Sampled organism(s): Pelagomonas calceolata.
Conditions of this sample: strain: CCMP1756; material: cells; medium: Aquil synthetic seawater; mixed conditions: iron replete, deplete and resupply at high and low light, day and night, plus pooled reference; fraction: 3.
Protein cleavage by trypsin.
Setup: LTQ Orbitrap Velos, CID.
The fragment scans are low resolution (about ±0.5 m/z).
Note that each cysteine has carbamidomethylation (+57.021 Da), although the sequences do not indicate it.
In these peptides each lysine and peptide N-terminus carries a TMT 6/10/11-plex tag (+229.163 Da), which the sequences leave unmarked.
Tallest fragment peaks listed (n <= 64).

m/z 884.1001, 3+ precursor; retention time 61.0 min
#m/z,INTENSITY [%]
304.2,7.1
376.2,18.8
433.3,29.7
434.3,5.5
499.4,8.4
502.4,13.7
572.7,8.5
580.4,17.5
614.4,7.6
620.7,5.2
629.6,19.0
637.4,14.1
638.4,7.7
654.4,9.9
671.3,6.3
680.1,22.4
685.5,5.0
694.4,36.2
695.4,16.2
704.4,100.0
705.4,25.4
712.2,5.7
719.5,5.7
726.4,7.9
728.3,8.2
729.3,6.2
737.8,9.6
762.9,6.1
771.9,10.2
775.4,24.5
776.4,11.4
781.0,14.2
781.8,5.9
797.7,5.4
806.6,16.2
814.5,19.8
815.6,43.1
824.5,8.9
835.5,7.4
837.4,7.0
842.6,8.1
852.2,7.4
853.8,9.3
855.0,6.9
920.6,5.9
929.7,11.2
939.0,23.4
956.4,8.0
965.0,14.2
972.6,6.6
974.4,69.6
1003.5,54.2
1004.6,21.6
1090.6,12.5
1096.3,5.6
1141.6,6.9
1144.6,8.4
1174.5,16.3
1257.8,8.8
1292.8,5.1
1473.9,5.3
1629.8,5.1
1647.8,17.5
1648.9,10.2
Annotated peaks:
304.2	y2
499.4	b3
502.4	y9++
614.4	b4
629.6	b11++
680.1	b12++
685.5	b5
704.4	y6
705.4	y6 isotope
728.3	b13-H2O++
737.8	b13++
771.9	b14-H2O++
775.4	y7
776.4	y7 isotope
781.0	b14++
814.5	b6
815.6	b15-H2O++
824.5	b15++
929.7	b17-H2O++
965.0	b18-H2O++
972.6	b8
974.4	b18++
1003.5	y9
1004.6	y9 isotope
1090.6	y10
1096.3	b20++
1144.6	b10
1174.5	b22++
1257.8	b11
1292.8	y12
1473.9	b13
1629.8	b15-H2O
1647.8	b15
1648.9	b15 isotope
Match: AVVDAEGTGDLTDSSPMAPFGVER (0.99)
Modifications: only the fixed ones | Chemical formula: C110[13C]4H181N28[15N]O41S | Monoisotopic mass: 2649.2795 Da | Mass error: -0.4 ppm | Backbone bonds with an ion: 15 of 23 | Observed mass: 2649.278 Da | Order taken from the database: A1-V3, G7-T8, G9-D10, P16-M17, P19-F20, G21-V22, E23-R24